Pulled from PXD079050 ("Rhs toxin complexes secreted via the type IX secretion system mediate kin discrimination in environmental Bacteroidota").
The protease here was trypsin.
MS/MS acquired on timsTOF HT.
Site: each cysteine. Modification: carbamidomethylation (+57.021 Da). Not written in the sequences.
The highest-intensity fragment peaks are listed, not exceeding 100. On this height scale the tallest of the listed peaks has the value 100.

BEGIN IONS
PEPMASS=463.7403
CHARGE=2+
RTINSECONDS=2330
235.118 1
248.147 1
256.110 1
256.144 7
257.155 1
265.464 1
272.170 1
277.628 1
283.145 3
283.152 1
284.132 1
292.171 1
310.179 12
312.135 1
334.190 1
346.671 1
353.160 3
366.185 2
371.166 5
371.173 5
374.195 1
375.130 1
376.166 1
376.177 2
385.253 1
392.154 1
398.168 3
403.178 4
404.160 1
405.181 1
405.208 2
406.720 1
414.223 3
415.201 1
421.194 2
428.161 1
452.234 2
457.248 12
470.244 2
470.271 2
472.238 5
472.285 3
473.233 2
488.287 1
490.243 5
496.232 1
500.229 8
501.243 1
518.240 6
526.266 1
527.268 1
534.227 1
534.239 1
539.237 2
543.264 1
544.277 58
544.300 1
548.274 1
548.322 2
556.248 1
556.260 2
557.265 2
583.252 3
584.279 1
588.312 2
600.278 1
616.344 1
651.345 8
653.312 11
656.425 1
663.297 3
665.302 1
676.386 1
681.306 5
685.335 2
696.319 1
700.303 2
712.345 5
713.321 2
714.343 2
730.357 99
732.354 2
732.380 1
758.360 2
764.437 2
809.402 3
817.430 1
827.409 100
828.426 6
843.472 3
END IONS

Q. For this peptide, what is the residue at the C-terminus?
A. K, that is, lysine.

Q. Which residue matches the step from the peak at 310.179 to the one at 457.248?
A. The gap equals 147.069 and corresponds to phenylalanine (F), which has a residue mass of 147.068.

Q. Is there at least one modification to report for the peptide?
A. Negative.

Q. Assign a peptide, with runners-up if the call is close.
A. VPWSFYK
Reliability: almost certain

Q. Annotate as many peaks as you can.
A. 827.41: y(6) | 730.36: y(5) | 544.28: y(4) | 310.18: y(2) | 457.25: y(3) | 518.24: internal PWSF | 371.17: internal PWS | 681.31: internal PWSFY | 712.35: y(5)-H2O | 353.16: internal PWS-H2O | 809.40: y(6)-H2O | 405.21: y(6)-H2O 2+ | 713.32: y(5)-NH3 | 470.24: b(4) | 452.23: b(4)-H2O | 526.27: y(4)-H2O

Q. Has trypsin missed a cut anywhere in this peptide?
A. Missed cleavages: none.

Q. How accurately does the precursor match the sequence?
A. Error -4.0 ppm vs. calculated m/z 463.7422.

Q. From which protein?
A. Serine protease (D1632_04990, A0A3M7LCP5), residues 196 to 202; number of other genes with the same peptide: 1.

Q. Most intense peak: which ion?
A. Peak m/z 827.409 -> y(6): the last 6 residues (PWSFYK), charge 1+.